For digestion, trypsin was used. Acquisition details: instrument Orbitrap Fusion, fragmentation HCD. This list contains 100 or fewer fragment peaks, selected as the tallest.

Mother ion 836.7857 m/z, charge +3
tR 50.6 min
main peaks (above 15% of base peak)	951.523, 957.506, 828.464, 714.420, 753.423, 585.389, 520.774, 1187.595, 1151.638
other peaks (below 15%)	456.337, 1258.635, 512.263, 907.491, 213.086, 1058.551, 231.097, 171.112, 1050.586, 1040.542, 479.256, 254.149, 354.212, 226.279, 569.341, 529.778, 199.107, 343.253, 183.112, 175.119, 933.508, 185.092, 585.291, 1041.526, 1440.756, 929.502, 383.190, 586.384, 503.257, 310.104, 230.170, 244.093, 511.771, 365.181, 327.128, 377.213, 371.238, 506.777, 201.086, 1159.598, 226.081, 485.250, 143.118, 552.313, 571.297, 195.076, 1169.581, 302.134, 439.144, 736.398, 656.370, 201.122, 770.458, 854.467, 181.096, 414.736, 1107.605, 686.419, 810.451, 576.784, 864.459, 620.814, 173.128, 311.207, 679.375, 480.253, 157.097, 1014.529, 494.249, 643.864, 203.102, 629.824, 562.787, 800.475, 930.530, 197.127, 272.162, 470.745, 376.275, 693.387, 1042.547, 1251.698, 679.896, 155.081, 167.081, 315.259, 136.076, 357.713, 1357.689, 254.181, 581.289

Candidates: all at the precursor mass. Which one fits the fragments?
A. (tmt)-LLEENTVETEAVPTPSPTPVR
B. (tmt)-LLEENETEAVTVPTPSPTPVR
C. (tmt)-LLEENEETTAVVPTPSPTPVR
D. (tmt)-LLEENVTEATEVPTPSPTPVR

Which one? B, (tmt)-LLEENETEAVTVPTPSPTPVR.

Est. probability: 99%
What each peak is: int(AV-CO) at 143.118, int(PS-CO) at 157.097, int(PS-H2O) at 167.081, int(AV) at 171.112, int(VT-CO) at 173.128, y1 at 175.119, int(PT-H2O) at 181.096, int(VT-H2O) at 183.112, int(PS) at 185.092, int(VP) at 197.127, int(PT) at 199.107, int(EA) at 201.086, int(VT) at 201.122, int(ET-CO) at 203.102, int(ET-H2O) at 213.086, int(EN-H2O) at 226.081, whole tag at 230.170, int(ET) at 231.097, int(EN) at 244.093, int(TEA) at 302.134, a1 at 315.259, b1 at 343.253, y3-NH3 at 354.212, y3 at 371.238, y7++ at 377.213, int(PTPS) at 383.190, b2 at 456.337, y5-NH3 at 552.313, y5 at 569.341, int(PTPSPT) at 581.289, y6 at 656.370, b4 at 714.420, y7-NH3 at 736.398, y7 at 753.423, b5-H2O at 810.451, b5 at 828.464, y8 at 854.467, y9-H2O at 933.508, y9 at 951.523, b6 at 957.506, b7-H2O at 1040.542, b7-NH3 at 1041.526, y10 at 1050.586, b7 at 1058.551, y11 at 1151.638, a8 at 1159.598, b8-H2O at 1169.581, b8 at 1187.595, b9 at 1258.635, b10 at 1357.689